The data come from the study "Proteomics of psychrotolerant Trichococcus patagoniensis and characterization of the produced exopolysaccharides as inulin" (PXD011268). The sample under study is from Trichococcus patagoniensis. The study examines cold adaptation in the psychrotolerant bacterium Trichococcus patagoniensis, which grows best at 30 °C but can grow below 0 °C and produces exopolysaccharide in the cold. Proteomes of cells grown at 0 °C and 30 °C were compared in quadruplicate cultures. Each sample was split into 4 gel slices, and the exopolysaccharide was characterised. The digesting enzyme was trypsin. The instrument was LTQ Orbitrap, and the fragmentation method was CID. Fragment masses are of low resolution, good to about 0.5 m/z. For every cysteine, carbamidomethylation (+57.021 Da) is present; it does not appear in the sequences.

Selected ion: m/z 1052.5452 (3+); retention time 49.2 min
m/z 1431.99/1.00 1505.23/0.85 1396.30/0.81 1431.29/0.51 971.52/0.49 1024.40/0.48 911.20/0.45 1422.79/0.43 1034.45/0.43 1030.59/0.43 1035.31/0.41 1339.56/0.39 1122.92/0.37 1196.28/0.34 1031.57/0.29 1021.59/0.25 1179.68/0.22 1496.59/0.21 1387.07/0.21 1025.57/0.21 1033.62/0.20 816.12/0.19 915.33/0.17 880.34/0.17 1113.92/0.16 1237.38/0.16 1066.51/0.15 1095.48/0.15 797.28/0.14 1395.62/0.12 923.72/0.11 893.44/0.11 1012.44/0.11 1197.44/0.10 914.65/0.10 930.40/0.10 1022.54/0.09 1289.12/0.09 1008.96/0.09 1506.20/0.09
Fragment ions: y7 (797.28); b15^2+ (816.12); b16^2+ (880.34); y8 (911.20); b17^2+ (923.72); b18-H2O^2+ (971.52); y9 (1024.40); y9 M+1 (1025.57); b19^2+ (1030.59); b20^2+ (1066.51); y10 (1095.48); b21-H2O^2+ (1113.92); b21^2+ (1122.92); y11 (1196.28); y11 M+1 (1197.44); b23^2+ (1237.38); b25^2+ (1339.56); b26-H2O^2+ (1387.07); y13 or b26^2+ (1396.30); b27^2+ (1431.99); b28^2+ (1505.23)
What it could be: {"ANVLVLDDPTNHLDLESITALNDGM(+15.99)IAFK": "90%"}
Molecular formula: C138H223N35O47S
Mass error: +8.9 ppm
Matched intensity: 65%
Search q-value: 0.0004
Order taken from the database: A1-L15, G24-M25, I26-A27